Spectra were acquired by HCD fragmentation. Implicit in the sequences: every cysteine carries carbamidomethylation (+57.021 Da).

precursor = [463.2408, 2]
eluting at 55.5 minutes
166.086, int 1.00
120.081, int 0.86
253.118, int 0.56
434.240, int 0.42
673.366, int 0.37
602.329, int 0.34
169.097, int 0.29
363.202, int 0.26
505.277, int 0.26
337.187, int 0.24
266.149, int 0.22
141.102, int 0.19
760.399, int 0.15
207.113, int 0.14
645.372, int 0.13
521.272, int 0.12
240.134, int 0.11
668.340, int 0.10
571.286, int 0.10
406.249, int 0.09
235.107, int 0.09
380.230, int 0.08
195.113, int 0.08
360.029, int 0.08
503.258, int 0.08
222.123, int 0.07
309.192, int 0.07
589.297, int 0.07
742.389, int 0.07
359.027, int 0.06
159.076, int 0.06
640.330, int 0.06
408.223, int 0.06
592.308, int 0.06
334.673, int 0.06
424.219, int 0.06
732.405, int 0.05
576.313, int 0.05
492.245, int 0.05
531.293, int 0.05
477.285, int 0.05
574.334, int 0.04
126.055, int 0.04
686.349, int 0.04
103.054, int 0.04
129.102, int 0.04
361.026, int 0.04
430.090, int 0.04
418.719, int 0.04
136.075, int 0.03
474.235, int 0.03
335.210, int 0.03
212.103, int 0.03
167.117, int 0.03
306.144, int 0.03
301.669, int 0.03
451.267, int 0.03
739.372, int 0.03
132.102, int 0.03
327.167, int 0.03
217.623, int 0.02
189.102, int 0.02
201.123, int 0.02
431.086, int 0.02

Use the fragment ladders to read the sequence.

For the precursor at m/z 463.2408 in charge state 2+, the neutral mass is 924.467 Da.

The y ions, taken from the C-terminus, build up from water plus a proton (19.018):
y1 166.086: +147.068 = F
y2 253.118: +87.032 = S
y? 492.245: +239.127 = a gap, not read here
y? 589.297: +97.052 = P
y? 686.349: +97.052 = P
What is left from the last y ion to MH+: 239.13 = a gap, not read here

The b series goes from the N-terminus, and its starting value is a proton (1.007):
b2 169.097: +168.090 = a gap that could be A + P
b3 240.134: +71.037 = A
b4 337.187: +97.053 = P
b5 434.240: +97.053 = P
b6 531.293: +97.053 = P
b7 602.329: +71.036 = A
b8 673.366: +71.037 = A
b9 760.399: +87.033 = S
Spacing between the final b ion and MH+ minus water: 147.06 = F

So far the sequence reads (168.090 Da)APPPAASF, with masses in place of the unread parts.

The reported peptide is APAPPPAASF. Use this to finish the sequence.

- AP: calculated 168.090, observed 168.090
Peptide mass: 924.471 Da (calculated).

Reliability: 0.90
Peaks accounted for: 166.086 is y1, 253.118 is y2, 492.245 is y5, 589.297 is y6, 686.349 is y7, 169.097 is b2, 240.134 is b3, 337.187 is b4, 434.240 is b5, 531.293 is b6, 602.329 is b7, 673.366 is b8, 760.399 is b9, 235.107 is y2-H2O, 306.144 is y3-H2O, 474.235 is y5-H2O, 571.286 is y6-H2O, 668.340 is y7-H2O, 739.372 is y8-H2O, 222.123 is b3-H2O, 742.389 is b9-H2O, 141.102 is a2, 309.192 is a4, 574.334 is a7, 645.372 is a8, 732.405 is a9, 159.076 is int(AS), 167.117 is int(PP-CO), 195.113 is int(PP), 266.149 is int(PAP), 327.167 is int(PAAS), 363.202 is int(PAPP), 424.219 is int(PPAAS), 521.272 is int(PPPAAS), 120.081 is Imm-F